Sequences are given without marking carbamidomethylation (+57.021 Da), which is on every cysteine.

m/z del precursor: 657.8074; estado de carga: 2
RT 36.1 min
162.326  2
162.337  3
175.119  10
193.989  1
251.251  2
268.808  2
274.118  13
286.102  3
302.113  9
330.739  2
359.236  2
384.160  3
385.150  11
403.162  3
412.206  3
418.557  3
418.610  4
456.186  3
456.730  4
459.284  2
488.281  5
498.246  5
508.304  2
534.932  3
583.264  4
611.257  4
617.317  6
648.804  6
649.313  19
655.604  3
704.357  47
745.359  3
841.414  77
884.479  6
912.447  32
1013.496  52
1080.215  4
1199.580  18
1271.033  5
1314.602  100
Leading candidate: DWTAHSEEIAR (99%)
Intensity explained: 85%; Cleavages seen: 9 of 10; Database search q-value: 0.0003; Neutral mass: 1313.600 Da; Order not shown by the fragments: I9-A10
Peak labels: 175.119 = y1 | 359.236 = y3 | 488.281 = y4 | 617.317 = y5 | 704.357 = y6 | 841.414 = y7 | 912.447 = y8 | 456.730 = y8^2 | 1013.496 = y9 | 1199.580 = y10 | 302.113 = b2 | 403.162 = b3 | 611.257 = b5 | 412.206 = y7-18^2 | 498.246 = y9-18^2 | 385.150 = b3-18 | 456.186 = b4-18 | 274.118 = a2 | 583.264 = a5 | 648.804 = precursor-18^2 | 1314.602 = precursor

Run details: The sample material stems from Carassius carassius. Sample details: material: brain; extract: phosphopeptides (TiO2 enrichment). Enzymatic digestion was performed using trypsin. Instrument of acquisition: Q Exactive.